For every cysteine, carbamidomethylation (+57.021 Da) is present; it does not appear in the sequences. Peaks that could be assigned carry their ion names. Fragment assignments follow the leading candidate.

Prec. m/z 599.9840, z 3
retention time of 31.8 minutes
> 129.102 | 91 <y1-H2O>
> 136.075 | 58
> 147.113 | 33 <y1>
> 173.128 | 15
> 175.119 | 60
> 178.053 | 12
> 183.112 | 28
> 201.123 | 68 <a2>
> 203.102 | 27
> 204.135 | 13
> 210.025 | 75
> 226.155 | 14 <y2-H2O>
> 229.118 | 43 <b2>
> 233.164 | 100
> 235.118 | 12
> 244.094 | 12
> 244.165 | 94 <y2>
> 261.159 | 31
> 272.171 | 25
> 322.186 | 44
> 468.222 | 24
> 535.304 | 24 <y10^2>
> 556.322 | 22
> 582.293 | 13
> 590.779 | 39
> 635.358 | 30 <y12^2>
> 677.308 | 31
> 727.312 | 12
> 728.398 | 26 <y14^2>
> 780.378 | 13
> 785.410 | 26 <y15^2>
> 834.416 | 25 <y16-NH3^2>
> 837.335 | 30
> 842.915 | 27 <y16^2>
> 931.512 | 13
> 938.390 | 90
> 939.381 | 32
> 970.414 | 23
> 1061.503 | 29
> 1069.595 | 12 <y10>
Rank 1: LDNGETVVVRPSGTEPK - 0.90
Modifications: none
Chemical formula: C76H128N22O28
Monoisotopic mass: 1796.9268 Da
Intensity explained: 37%
Bond coverage: 7 of 16
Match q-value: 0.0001
Order not fixed by the main ion series: G4-E5, T6-V7, V8-E15

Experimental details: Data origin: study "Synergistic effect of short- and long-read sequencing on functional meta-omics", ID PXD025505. Experimental condition: organism: human gut metagenome; material: feces; clinical group: healthy; extract: protein fraction from sequential DNA/RNA/protein extraction, in-gel tryptic digest. Proteolysis: trypsin. Acquisition instrument: Q Exactive HF.